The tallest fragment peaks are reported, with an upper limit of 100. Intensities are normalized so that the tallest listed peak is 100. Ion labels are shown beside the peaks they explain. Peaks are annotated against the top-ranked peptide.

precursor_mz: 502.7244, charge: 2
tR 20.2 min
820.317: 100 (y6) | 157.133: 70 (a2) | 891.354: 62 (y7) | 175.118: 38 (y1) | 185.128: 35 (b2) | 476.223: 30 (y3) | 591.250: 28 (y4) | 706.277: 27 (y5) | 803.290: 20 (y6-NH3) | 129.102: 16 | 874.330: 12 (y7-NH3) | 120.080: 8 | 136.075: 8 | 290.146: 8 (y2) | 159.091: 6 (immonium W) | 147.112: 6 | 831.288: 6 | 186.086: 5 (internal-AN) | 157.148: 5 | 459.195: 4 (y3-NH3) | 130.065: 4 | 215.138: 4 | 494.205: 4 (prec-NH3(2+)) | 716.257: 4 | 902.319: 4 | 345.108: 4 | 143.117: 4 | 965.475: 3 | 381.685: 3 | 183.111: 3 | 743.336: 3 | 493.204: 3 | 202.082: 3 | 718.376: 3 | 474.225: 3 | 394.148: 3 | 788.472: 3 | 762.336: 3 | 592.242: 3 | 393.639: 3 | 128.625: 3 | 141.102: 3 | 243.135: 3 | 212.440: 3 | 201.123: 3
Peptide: LANDDWDR
Confidence: almost certain
Theoretical neutral mass: 1003.4359 Da; Share of listed intensity explained: 78%; Bond coverage: 7 of 7; Protein: Cell division cycle protein 73 (cdc-73, Q9N5U5); Observed mass: 1003.434 Da; Residues the ladder does not order: none

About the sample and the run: This sample is of Caenorhabditis elegans origin. The sample: material: embryos; treatment: heat stress (26 °C); extract: GFP-Trap immunoprecipitation. Digestion of the proteins employed trypsin. Run on Orbitrap Exploris 480, fragmented with HCD.